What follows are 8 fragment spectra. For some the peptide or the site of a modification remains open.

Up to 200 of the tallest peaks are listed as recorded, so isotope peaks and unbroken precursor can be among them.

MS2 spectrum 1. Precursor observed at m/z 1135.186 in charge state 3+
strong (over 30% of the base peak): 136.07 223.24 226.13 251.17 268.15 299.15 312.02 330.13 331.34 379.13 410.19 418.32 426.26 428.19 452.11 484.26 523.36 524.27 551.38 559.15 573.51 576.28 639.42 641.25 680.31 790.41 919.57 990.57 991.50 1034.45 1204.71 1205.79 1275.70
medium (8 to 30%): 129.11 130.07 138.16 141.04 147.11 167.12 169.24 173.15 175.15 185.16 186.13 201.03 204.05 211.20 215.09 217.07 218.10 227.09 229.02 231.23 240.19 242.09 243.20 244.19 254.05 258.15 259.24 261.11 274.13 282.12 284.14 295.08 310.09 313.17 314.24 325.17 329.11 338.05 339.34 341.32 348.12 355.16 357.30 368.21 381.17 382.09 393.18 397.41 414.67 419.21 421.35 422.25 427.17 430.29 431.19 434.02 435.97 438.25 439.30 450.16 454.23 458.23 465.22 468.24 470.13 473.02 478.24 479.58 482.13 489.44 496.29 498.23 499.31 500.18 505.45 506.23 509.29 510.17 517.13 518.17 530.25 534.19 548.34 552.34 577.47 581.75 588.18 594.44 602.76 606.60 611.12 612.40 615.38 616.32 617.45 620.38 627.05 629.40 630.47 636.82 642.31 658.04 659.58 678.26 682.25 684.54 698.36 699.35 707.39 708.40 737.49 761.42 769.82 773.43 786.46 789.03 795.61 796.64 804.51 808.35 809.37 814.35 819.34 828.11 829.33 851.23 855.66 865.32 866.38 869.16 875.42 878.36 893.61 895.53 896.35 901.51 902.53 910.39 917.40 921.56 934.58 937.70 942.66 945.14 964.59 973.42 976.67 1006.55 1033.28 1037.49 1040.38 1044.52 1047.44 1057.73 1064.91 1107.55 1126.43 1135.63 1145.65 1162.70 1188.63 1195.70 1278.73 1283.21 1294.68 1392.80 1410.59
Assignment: HLSNVSS[+79.9663]TGSIDMVDS[+79.9663]PQLATLADEVSASLAK
P(correct): 20%
Not ruled out: HLSNVS[+79.9663]STGSIDMVDS[+79.9663]PQLATLADEVSASLAK, 15%; HLSNVSS[+79.9663]TGS[+79.9663]IDMVDSPQLATLADEVSASLAK, 15%; HLSNVS[+79.9663]STGS[+79.9663]IDMVDSPQLATLADEVSASLAK, 15%
Ions assigned for the first candidate: y1-H2O = 129.11 | y1 = 147.11 | y2 = 218.10 | a2 = 223.24 | b2 = 251.17 | y3 = 331.34 | y4 = 418.32 | y5 = 489.44 | b5 = 551.38 | b5 iso1 = 552.34 | y6 = 576.28 | y6 iso1 = 577.47 | b6-H2O = 620.38 | b7-H3PO4 = 707.39 | y8-H2O = 786.46 | y8 = 804.51 | y9-H2O = 901.51 | y9 = 919.57 | y10 = 990.57 | y12 = 1204.71 | y12 iso1 = 1205.79 | y13 = 1275.70

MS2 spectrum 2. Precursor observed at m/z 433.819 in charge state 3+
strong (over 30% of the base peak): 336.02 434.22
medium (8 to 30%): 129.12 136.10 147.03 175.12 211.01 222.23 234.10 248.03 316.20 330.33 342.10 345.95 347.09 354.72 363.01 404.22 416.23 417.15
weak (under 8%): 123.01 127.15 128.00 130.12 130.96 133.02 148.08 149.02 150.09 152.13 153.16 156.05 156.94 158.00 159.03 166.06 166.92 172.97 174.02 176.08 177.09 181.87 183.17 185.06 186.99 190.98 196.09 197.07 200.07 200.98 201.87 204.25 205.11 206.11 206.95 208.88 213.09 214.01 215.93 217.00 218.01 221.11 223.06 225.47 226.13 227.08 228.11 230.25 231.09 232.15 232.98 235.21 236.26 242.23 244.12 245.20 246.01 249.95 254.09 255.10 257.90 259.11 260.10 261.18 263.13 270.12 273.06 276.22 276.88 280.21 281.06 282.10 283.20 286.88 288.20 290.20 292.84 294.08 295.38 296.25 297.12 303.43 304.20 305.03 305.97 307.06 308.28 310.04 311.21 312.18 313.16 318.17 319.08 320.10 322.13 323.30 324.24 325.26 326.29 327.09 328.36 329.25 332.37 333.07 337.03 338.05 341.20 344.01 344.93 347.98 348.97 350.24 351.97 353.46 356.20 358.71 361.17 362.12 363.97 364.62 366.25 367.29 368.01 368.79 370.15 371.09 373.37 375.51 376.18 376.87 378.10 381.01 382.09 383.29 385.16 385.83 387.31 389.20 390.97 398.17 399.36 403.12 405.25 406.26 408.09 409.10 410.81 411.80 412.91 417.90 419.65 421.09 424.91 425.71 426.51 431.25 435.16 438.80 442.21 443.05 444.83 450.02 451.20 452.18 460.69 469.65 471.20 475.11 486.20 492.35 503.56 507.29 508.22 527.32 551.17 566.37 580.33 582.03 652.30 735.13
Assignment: not identified

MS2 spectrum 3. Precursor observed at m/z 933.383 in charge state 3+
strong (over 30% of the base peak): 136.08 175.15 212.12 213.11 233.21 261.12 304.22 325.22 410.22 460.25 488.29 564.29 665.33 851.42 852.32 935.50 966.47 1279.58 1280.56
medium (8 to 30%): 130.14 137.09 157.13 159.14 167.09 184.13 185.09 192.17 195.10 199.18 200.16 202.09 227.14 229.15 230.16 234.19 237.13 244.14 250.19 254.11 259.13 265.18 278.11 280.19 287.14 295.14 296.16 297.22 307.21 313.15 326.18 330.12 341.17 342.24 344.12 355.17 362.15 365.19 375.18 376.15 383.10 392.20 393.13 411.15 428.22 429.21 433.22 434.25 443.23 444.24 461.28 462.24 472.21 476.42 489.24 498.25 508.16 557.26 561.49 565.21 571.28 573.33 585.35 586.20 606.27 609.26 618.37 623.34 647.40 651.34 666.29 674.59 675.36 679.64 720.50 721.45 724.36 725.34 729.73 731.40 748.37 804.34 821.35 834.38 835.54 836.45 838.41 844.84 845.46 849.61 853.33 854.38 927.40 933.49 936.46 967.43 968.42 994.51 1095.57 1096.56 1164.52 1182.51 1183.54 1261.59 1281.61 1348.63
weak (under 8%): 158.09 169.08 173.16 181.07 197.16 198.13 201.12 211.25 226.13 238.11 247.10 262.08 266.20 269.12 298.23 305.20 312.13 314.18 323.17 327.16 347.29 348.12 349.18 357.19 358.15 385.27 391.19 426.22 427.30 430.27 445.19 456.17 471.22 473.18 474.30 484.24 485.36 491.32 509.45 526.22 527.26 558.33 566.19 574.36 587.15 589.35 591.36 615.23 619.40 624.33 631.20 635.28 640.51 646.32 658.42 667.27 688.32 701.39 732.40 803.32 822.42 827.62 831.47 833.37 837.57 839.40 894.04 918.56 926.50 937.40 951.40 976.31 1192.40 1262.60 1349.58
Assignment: YTPYPNLYPDQS[+79.9663]PSEDWTMEER
P(correct): 98%
Modified residues: phosphorylation on S12
Theoretical neutral mass: 2797.1255 Da
Matched intensity: 30%
Backbone bonds with an ion: 14 of 21
Species: Mus musculus
Ions assigned: Imm-Y = 136.08 | y1-H2O = 157.13 | Imm-W = 159.14 | y1 = 175.15 | a2 = 237.13 | b2 = 265.18 | y2-NH3 = 287.14 | y2 = 304.22 | b3 = 362.15 | y3 = 433.22 | y3 iso1 = 434.25 | y4 = 564.29 | y4 iso1 = 565.21 | y5 = 665.33 | y5 iso1 = 666.29 | b7-H2O = 831.47 | y6-H2O = 833.37 | y6-NH3 = 834.38 | y13^2+ = 845.46 | y6 = 851.42 | y6 iso1 = 852.32 | y14^2+ = 894.04 | y15-H3PO4^2+ = 926.50 | y7 = 966.47 | y7 iso1 = 967.43 | b8-H2O = 994.51 | y8 = 1095.57 | y8 iso1 = 1096.56 | y9-H2O = 1164.52 | y9 = 1182.51 | y10-H2O = 1261.59 | y10 = 1279.58 | y10 iso1 = 1280.56 | y11-H3PO4 = 1348.63 | y11-H3PO4 iso1 = 1349.58

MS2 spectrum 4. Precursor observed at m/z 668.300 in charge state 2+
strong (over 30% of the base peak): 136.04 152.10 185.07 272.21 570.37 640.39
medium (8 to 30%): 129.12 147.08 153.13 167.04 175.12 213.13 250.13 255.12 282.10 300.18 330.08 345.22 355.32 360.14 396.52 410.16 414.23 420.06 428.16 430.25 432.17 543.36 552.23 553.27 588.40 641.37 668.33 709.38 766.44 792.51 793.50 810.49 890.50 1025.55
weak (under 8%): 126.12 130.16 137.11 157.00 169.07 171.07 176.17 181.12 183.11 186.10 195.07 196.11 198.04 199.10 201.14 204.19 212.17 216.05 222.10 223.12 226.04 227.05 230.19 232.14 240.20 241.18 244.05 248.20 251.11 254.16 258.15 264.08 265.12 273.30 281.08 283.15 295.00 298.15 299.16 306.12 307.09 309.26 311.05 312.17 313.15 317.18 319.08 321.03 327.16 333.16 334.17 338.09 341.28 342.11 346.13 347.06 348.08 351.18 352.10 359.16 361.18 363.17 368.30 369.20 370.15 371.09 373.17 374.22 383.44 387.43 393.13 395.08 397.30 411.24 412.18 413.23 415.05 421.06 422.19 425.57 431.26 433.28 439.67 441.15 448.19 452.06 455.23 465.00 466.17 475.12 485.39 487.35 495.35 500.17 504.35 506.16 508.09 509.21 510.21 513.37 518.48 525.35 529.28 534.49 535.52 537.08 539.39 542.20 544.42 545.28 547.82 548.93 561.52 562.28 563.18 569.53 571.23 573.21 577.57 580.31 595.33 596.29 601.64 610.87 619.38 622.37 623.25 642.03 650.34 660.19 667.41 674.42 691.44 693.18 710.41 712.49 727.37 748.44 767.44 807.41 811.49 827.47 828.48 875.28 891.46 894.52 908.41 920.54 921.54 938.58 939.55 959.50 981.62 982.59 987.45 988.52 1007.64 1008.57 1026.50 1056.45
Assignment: DPSQTS[+79.9663]PLGTPR
P(correct): 90%
Not ruled out: DPSQT[+79.9663]SPLGTPR, 5%
Modified residues: phosphorylation on S6
Theoretical neutral mass: 1334.5868 Da
Matched intensity: 28%
Backbone bonds with an ion: 10 of 11
Species: Mus musculus
Ions assigned for the first candidate: y1 = 175.12 | a2 = 185.07 | b2-H2O = 195.07 | b2 = 213.13 | y2-NH3 = 255.12 | y2 = 272.21 | b3-H2O = 282.10 | b3 = 300.18 | y7-H3PO4^2+ or y3-H2O = 355.32 | y3 = 373.17 | b4-H2O = 410.16 | b4 = 428.16 | y4 = 430.25 | y4 iso1 = 431.26 | b5 = 529.28 | y5 = 543.36 | y5 iso1 = 544.42 | y6 = 640.39 | y6 iso1 = 641.37 | y7-H3PO4 = 709.38 | y7-H3PO4 iso1 = 710.41 | y7 = 807.41 | y8-H3PO4 = 810.49 | y8-H3PO4 iso1 = 811.49 | y8 = 908.41 | y9-H3PO4 = 938.58 | y9-H3PO4 iso1 = 939.55 | y10-H3PO4 = 1025.55 | y10-H3PO4 iso1 = 1026.50

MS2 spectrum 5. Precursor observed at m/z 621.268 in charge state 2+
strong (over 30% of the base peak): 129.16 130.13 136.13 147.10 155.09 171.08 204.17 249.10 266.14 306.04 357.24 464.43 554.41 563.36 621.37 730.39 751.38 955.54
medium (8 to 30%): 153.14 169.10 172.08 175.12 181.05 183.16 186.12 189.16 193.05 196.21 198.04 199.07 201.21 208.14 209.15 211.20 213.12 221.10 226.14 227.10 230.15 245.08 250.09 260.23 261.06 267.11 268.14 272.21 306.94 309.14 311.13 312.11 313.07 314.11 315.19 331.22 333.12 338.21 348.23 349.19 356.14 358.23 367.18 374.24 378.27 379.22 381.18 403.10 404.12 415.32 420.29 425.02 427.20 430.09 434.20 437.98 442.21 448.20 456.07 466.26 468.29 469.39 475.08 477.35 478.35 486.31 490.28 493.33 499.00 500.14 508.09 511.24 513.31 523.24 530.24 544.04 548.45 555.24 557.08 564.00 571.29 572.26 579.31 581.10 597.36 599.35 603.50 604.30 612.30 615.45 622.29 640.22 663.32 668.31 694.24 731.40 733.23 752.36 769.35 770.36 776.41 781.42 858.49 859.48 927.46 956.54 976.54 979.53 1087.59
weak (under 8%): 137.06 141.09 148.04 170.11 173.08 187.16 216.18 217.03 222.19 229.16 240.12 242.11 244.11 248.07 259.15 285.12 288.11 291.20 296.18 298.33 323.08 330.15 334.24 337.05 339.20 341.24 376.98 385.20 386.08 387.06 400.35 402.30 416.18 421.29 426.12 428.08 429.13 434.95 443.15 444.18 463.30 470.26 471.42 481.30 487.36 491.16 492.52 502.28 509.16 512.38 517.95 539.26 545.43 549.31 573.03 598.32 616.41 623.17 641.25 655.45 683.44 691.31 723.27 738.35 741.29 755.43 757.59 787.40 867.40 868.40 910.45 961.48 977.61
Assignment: ESS[+79.9663]KDEEPLK
P(correct): 85%
Not ruled out: ES[+79.9663]SKDEEPLK, 10%
Modified residues: phosphorylation on S3
Theoretical neutral mass: 1240.5224 Da
Matched intensity: 21%
Backbone bonds with an ion: 7 of 9
Species: Mus musculus
Ions assigned for the first candidate: y1-H2O = 129.16 | y1 = 147.10 | a2 = 189.16 | y2 = 260.23 | a3 = 356.14 | y3 = 357.24 | y3 iso1 = 358.23 | y8-H3PO4^2+ = 464.43 | y4-H2O = 468.29 | y4 = 486.31 | y4 iso1 = 487.36 | y5-H2O = 597.36 | precursor-H2O^2+ = 612.30 | y5 = 615.45 | y5 iso1 = 616.41 | y6 = 730.39 | y6 iso1 = 731.40 | b6-H2O = 738.35 | b7-H3PO4 = 787.40 | y7 = 858.49 | y8-H3PO4 = 927.46

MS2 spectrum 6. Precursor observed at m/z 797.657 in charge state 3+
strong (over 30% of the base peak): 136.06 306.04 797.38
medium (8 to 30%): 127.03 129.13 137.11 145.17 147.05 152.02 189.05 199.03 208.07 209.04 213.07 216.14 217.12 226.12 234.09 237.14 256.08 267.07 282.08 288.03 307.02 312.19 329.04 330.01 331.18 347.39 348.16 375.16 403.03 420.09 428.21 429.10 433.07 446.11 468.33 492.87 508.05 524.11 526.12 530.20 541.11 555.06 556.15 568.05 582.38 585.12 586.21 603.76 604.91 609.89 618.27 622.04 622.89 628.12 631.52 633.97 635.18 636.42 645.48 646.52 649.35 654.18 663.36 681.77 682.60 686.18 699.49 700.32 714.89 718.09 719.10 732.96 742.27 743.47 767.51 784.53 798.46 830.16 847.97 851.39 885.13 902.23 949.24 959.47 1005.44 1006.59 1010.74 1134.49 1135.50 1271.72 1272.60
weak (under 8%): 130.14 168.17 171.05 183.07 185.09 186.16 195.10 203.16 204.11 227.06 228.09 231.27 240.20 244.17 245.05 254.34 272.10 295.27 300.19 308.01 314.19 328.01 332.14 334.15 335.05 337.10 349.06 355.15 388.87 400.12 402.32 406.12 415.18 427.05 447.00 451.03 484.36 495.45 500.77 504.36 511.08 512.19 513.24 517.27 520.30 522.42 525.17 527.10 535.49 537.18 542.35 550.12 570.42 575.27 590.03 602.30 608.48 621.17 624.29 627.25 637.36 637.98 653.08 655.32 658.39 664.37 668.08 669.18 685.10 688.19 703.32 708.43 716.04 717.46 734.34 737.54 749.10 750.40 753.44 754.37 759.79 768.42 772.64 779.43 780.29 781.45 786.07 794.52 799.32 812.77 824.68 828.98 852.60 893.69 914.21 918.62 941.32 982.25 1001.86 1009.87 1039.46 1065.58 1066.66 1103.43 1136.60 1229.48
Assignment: not identified

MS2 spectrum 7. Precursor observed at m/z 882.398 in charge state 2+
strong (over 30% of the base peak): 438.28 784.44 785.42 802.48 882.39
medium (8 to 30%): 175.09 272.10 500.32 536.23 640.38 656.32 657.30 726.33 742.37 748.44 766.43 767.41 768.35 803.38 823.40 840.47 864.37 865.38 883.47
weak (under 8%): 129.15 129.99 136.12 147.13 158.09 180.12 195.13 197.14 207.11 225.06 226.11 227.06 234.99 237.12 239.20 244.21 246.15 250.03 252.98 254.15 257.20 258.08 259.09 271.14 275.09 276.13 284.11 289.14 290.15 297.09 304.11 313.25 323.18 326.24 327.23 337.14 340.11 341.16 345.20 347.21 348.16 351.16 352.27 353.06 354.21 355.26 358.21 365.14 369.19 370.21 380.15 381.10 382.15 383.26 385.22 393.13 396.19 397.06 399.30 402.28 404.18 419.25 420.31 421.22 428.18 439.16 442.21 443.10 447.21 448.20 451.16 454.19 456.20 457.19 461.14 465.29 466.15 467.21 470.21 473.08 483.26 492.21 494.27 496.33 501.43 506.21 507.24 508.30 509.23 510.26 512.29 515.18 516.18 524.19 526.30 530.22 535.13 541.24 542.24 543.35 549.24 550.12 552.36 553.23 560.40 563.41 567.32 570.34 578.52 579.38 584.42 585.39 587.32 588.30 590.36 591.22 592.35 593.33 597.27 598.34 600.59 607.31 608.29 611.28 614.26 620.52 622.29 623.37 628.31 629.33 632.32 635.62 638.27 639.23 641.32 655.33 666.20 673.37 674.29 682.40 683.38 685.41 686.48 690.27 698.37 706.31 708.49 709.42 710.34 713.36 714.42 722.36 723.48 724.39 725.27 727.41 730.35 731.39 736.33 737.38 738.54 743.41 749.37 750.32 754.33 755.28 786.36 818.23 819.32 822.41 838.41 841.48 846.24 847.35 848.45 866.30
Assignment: unassigned

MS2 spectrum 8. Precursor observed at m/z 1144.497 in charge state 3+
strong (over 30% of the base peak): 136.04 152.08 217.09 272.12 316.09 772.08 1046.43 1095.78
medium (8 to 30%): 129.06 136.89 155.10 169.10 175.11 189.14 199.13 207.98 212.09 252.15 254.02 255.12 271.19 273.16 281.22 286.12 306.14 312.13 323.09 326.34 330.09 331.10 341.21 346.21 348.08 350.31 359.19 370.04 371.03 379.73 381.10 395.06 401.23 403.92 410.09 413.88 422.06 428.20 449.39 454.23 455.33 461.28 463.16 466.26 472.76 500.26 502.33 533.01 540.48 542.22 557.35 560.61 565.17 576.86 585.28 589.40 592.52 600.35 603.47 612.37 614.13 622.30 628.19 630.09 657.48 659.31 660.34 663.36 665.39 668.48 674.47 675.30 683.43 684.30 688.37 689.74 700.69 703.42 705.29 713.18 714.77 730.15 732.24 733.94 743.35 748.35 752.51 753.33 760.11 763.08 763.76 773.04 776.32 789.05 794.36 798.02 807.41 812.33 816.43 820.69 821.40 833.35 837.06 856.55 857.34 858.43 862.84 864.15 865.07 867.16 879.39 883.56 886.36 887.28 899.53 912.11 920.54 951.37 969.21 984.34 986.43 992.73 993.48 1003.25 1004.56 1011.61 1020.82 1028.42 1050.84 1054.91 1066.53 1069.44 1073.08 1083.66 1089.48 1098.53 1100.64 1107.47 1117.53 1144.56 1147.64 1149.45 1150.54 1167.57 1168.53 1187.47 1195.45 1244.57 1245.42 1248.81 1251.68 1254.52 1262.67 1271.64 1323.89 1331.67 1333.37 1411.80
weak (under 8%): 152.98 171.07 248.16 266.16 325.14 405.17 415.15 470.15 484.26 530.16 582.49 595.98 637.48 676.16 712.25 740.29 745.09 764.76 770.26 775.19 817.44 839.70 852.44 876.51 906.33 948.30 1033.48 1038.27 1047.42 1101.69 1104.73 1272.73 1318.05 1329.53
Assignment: unidentified

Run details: Species: Mus musculus. Run on Orbitrap Fusion Lumos. The fragment scans are low resolution (about ±0.5 m/z).